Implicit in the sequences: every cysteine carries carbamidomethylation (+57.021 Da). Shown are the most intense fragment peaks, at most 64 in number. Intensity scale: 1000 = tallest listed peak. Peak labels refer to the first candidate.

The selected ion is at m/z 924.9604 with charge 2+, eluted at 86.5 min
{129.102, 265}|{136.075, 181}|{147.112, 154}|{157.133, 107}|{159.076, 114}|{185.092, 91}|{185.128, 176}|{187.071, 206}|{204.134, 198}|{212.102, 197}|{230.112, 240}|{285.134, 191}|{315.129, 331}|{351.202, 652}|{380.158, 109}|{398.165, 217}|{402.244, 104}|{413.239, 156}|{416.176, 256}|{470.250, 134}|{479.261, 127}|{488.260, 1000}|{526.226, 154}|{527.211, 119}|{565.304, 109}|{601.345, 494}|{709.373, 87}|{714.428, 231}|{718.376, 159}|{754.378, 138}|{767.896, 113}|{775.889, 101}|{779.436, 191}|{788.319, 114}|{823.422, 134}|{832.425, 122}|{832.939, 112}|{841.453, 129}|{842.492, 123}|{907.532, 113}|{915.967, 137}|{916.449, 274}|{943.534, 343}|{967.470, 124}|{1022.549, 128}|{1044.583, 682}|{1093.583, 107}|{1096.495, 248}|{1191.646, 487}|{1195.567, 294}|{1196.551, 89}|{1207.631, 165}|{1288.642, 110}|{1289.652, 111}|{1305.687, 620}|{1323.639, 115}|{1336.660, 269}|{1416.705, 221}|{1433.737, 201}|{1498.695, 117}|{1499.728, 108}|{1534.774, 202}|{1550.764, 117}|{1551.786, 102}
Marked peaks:
y4 488.26
y9 1044.58
y3 351.20
y11 1305.69
y5 601.35
y10 1191.65
y8 943.53
b3 315.13
prec-NH3++ 916.45
y1-H2O 129.10
b4 416.18
int(QT) 230.11
y6 714.43
b4-H2O 398.17
b2 187.07
y12 1433.74
y2 204.13
int(QT-H2O) 212.10
int(HF) 285.13
b5-H2O 526.23
y1 147.11
prec-H2O++ 915.97
y14-NH3++ 823.42
y4-H2O 470.25
y7 842.49
b5-NH3 527.21
a2 159.08
b7-NH3 788.32
y13++ 767.90
Top candidate: GEQTQNFTTQIIHFGK
ID confidence: 0.90
Other contenders: none
PTMs: none
Chemical formula: C82H125N23O26
Calculated mass: 1847.9166 Da
Cleavages seen: 14 of 15
Protein: FeS assembly protein SufD (BATR1942_14265, A0ABM5M137)
Residues: 296-311
Measured neutral mass: 1847.906 Da
Probable second peptide in the scan: ALIDVENADKTLYVQR (2+, m/z 924.50): b2 185.13, y3 402.24, b4 413.24, y4 565.30, y6 779.44, y7 907.53

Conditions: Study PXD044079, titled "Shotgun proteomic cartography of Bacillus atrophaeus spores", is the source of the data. The sample under study is from Bacillus atrophaeus ATCC 9372. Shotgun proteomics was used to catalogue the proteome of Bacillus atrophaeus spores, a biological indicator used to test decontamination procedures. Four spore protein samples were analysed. The proteins underwent trypsin digestion. Analysis was carried out on Q Exactive HF.